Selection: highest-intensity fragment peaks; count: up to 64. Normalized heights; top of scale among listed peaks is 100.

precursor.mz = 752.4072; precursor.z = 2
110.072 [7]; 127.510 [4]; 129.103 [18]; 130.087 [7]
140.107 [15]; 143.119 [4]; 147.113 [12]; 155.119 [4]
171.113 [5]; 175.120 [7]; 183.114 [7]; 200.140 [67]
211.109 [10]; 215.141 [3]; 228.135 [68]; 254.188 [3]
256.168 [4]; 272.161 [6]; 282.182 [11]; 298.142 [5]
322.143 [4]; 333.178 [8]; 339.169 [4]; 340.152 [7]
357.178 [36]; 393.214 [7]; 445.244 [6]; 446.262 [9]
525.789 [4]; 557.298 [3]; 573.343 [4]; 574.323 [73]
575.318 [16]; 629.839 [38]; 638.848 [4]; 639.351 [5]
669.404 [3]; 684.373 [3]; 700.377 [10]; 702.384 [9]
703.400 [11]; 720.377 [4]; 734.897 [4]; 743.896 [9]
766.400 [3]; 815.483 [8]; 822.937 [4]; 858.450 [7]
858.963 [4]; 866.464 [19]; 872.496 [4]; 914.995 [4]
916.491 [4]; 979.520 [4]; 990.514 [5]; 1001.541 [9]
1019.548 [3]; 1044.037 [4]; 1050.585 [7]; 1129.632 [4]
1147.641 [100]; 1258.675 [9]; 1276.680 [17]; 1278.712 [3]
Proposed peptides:
#1 NLEPK[+56.0262]YKELGEK (probable)
Modifications: propionylation on K5 | Precursor error: +1.2 ppm | Share of listed intensity explained: 76% | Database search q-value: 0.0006 | Protein's organism: Homo sapiens | Neutral mass: 1502.800 Da
Assignments: 147.113 is y1 +K, 333.178 is y3 +GE, 446.262 is y4 +L, 703.400 is y6 +KE, 866.464 is y7 +Y, 1050.585 is y8 +K[+56.0262], 1147.641 is y9 +P, 574.323 is y9++, 1276.680 is y10 +E, 638.848 is y10++, 228.135 is b2 +NL, 357.178 is b3 +E, 129.103 is y1-H2O, 130.087 is y1-NH3, 557.298 is y5-H2O, 1129.632 is y9-H2O, 1258.675 is y10-H2O, 629.839 is y10-H2O++, 211.109 is b2-NH3, 339.169 is b3-H2O, 340.152 is b3-NH3, 200.140 is a2, 743.896 is parent-NH3++, 143.119 is internal LG-CO, 171.113 is internal LG, 254.188 is internal PK[+56.0262]-CO, 282.182 is internal PK[+56.0262], 445.244 is internal PK[+56.0262]Y, 573.343 is internal PK[+56.0262]YK, 702.384 is internal PK[+56.0262]YKE, 639.351 is y10++ M+1

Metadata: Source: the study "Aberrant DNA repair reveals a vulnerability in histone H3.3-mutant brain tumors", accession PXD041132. Sample source (organism): Homo sapiens. Conditions of this sample: strain: U2OS; material: cells (histone gel bands from total extract). The protease used was trypsin. Tandem mass spectra were obtained on Q Exactive HF by means of HCD fragmentation.